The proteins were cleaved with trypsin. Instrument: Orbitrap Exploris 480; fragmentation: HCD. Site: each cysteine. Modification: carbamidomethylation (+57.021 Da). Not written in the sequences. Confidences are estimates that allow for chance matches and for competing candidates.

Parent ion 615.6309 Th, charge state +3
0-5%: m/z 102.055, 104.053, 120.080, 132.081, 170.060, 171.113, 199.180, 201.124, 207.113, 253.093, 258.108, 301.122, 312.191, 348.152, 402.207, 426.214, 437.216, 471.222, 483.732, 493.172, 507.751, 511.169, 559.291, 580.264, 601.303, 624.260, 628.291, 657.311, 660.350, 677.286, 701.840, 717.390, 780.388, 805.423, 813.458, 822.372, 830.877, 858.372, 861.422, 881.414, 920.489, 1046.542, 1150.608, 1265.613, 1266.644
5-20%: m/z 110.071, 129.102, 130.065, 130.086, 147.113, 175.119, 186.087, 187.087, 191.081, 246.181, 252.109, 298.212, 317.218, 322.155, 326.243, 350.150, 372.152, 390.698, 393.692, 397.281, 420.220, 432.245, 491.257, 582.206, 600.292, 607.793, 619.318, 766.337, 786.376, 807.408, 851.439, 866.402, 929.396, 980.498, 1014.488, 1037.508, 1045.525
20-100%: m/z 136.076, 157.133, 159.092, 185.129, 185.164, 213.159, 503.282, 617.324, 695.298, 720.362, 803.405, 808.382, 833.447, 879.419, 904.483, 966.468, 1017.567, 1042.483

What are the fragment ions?
y1 = 147.113 | y2 = 246.181 | y3 = 317.218 | y4 = 432.245 | y5 = 503.282 | y6 = 617.324 | y7 = 803.405 | y7++ = 402.207 | y8 = 966.468 | y8++ = 483.732 | y9 = 1037.508 | y11 = 1265.613 | y12++ = 701.840 | y14++ = 830.877 | y15++ = 866.402 | b2 = 185.129 | b6 = 695.298 | b6++ = 348.152 | b7 = 808.382 | b8 = 879.419 | b9 = 1042.483 | y1-H2O = 129.102 | y1-NH3 = 130.086 | y6-NH3 = 600.292 | y7-NH3 = 786.376 | y7-NH3++ = 393.692 | y14-NH3++ = 822.372 | b6-H2O = 677.286 | a2 = 157.133 | a7 = 780.388 | a9 = 1014.488 | AV internal = 171.113 | NA internal = 186.087 | HD internal = 253.093 | ADA internal = 258.108 | YW-CO internal = 322.155 | YW internal = 350.150 | NADA internal = 372.152 | HDLA internal = 437.216 | Imm-E = 102.055 | Imm-H = 110.071 | Imm-Y = 136.076 | Imm-W = 159.092

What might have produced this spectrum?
{"LAEEHDLAYWNADAVK": 0.99}
Likely also present: VLLALTQAGTSR, charge 2, m/z 615.36; its peaks: y1 = 175.119 | b2 = 213.159 | b3 = 326.243 | b4 = 397.281 | y4 = 420.220 | y5 = 491.257 | y6 = 619.318 | y7 = 720.362 | y8 = 833.447 | y9 = 904.483 | y10 = 1017.567